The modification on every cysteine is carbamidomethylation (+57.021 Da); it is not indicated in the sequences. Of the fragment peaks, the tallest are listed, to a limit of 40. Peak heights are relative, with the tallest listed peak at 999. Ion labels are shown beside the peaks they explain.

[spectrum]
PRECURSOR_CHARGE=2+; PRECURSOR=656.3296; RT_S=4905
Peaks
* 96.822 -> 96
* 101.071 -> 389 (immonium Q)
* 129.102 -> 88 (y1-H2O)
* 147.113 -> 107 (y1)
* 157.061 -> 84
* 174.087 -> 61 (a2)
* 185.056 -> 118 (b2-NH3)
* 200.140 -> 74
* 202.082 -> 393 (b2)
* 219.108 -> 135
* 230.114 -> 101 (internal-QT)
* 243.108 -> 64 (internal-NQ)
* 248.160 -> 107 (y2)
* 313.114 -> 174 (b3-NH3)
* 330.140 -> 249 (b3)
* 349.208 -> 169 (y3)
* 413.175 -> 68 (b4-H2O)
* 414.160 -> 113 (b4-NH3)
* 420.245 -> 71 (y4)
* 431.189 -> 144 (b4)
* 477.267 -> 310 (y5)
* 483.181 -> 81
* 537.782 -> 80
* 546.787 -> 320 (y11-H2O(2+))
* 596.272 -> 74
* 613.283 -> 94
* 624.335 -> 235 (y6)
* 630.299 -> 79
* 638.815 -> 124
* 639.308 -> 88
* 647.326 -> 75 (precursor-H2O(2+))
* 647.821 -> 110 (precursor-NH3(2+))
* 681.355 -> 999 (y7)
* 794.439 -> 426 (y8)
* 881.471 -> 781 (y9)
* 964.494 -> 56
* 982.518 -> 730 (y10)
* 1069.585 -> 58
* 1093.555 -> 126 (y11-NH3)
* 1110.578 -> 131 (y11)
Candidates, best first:
#1 SNQTSLGFGATTK (99%)
Modifications: none | Molecular formula: C55H90N16O21 | Peptide ends: one end was not made by the enzyme | Stretches of unproven order: S1-N2

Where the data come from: Proteolytic enzyme: trypsin. The instrument was Q Exactive, and the fragmentation method was HCD.